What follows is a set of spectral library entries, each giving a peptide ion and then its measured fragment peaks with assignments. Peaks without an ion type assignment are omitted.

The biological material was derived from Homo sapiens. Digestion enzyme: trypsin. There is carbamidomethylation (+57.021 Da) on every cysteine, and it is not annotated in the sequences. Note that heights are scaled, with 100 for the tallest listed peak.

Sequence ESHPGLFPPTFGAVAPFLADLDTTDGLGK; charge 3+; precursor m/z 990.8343
Mz = 203.103 int = 14 assignment = internal-TT
Mz = 204.135 int = 7 assignment = y2
Mz = 217.133 int = 14 assignment = internal-FP-CO
Mz = 245.128 int = 20 assignment = internal-FP
Mz = 358.212 int = 12 assignment = internal-LFP
Mz = 374.239 int = 13 assignment = y4
Mz = 489.266 int = 13 assignment = y5
Mz = 544.277 int = 12 assignment = internal-PFLAD
Mz = 590.310 int = 10 assignment = y6
Mz = 621.296 int = 8 assignment = b6
Mz = 669.827 int = 28 assignment = b13++
Mz = 691.361 int = 20 assignment = y7
Mz = 719.361 int = 12 assignment = b14++
Mz = 750.362 int = 10 assignment = b7-H2O
Mz = 768.367 int = 40 assignment = b7
Mz = 806.389 int = 21 assignment = y8
Mz = 919.471 int = 11 assignment = y9
Mz = 1017.509 int = 8 assignment = b20-H2O++
Mz = 1034.503 int = 14 assignment = y10
Mz = 1105.535 int = 34 assignment = y11
Mz = 1210.596 int = 11 assignment = b11
Mz = 1218.616 int = 22 assignment = y12
Mz = 1249.598 int = 14 assignment = b12-H2O
Mz = 1267.606 int = 29 assignment = b12
Mz = 1338.652 int = 28 assignment = b13
Mz = 1437.714 int = 14 assignment = b14
Mz = 1444.738 int = 7 assignment = y14-H2O
Mz = 1462.743 int = 100 assignment = y14
Mz = 1508.759 int = 30 assignment = b15
Mz = 1533.774 int = 17 assignment = y15
Mz = 1605.799 int = 8 assignment = b16
P(correct): 0.99

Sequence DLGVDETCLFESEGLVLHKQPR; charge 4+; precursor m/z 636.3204
Mz = 175.118 int = 49 assignment = y1
Mz = 201.123 int = 100 assignment = a2
Mz = 229.119 int = 27 assignment = b2
Mz = 272.170 int = 23 assignment = y2
Mz = 286.140 int = 20 assignment = b3
Mz = 333.190 int = 12 assignment = y5++
Mz = 400.231 int = 12 assignment = y3
Mz = 528.325 int = 21 assignment = y4
Mz = 632.353 int = 40 assignment = y11++
Mz = 665.376 int = 38 assignment = y5
Mz = 778.467 int = 47 assignment = y6
Mz = 877.530 int = 27 assignment = y7
Mz = 1047.645 int = 48 assignment = y9
Mz = 1392.760 int = 17 assignment = y12
P(correct): 0.99